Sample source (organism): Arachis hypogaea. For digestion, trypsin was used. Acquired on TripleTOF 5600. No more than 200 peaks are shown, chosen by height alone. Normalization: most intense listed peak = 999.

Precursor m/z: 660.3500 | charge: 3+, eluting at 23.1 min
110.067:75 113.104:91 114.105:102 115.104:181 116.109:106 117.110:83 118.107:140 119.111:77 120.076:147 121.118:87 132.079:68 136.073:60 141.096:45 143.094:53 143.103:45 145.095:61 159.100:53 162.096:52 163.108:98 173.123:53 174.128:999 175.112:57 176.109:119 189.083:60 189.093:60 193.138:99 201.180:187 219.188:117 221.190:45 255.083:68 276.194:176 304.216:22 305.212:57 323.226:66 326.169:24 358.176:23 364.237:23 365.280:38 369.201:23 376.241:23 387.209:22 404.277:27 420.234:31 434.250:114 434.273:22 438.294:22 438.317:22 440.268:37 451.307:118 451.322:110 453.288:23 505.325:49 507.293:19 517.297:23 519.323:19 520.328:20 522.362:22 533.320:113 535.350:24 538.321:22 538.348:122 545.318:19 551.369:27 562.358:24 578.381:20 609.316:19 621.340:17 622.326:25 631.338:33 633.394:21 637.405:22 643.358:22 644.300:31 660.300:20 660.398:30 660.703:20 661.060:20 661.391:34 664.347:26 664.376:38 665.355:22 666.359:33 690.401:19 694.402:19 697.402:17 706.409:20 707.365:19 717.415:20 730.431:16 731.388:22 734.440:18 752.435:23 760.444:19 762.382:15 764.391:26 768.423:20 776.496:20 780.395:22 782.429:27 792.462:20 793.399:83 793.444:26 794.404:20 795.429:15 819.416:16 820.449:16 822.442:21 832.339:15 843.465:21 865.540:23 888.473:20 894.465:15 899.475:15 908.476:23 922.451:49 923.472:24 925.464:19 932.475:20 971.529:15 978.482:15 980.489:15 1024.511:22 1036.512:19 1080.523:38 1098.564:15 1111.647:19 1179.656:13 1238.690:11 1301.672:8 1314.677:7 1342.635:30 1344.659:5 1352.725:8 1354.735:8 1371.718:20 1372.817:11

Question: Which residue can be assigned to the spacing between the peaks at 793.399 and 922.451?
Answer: A difference of 129.052 is observed; it matches glutamate (E), residue mass 129.043.

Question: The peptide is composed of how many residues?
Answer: It has 12 residues.

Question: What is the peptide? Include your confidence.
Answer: [iTRAQ8plex]-EVMEETGFDVSK[iTRAQ8plex] (firm)

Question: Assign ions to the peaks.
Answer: 451.322 y_1 | 538.348 y_2 | 752.435 y_4 | 434.250 b_1 | 533.320 b_2 | 664.376 b_3 | 793.399 b_4 | 922.451 b_5 | 1080.523 b_7 | 1342.635 b_9 | 734.440 y_4-18 | 764.391 y_11-18^2+ | 505.325 a_2 | 305.212 cleaved tag | 113.104 reporter ion | 114.105 reporter ion | 115.104 reporter ion | 116.109 reporter ion | 117.110 reporter ion | 118.107 reporter ion | 119.111 reporter ion | 121.118 reporter ion | 794.404 b_4 M+1

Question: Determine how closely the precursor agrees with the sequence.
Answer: The m/z calculates to 660.3466, so the error is +5.2 ppm.

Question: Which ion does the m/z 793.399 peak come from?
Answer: The signal at m/z 793.399 corresponds to b_4, namely the first 4 residues (EVME), charge 1+.

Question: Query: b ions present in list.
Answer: b1, b2, b3, b4, b5, b7 and b9.